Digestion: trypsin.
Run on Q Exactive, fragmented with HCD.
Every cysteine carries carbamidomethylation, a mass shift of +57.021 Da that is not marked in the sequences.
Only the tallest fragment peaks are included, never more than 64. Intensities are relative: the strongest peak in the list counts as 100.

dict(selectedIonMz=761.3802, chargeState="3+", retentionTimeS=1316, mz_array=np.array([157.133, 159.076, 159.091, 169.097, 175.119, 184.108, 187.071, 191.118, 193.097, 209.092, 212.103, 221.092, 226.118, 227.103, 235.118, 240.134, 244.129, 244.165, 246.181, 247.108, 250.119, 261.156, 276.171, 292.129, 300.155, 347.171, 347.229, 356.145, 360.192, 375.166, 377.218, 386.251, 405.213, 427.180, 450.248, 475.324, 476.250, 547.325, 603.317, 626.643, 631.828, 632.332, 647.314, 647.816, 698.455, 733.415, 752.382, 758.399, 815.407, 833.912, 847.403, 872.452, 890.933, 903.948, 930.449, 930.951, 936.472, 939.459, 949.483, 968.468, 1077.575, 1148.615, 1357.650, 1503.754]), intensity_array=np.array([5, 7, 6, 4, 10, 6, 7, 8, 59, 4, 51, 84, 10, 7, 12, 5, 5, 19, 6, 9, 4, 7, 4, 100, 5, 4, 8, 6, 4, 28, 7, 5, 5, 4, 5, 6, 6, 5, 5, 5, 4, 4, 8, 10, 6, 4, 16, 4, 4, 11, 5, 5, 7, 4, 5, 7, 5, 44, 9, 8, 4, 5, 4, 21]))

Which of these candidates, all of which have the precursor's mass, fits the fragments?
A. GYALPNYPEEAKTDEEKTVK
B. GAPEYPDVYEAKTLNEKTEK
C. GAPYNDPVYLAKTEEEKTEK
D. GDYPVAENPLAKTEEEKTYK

A fits best.

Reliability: 99%
Ion assignments: internal PN-CO at 184.108 | a2+ at 193.097 | internal PE-H2O at 209.092 | internal PN at 212.103 | b2+ at 221.092 | internal PE at 227.103 | y2+ at 246.181 | b3+ at 292.129 | y3+ at 347.229 | internal PEE at 356.145 | internal PNY at 375.166 | a4+ at 377.218 | b4+ at 405.213 | internal PEEA at 427.180 | y4+ at 475.324 | y6+ at 733.415 | y13++ at 752.382 | y14++ at 833.912 | y15++ at 890.933 | y16-H2O++ at 930.449 | y16-NH3++ at 930.951 | y16++ at 939.459 | y8+ at 949.483 | y9+ at 1077.575 | y10+ at 1148.615 | y13+ at 1503.754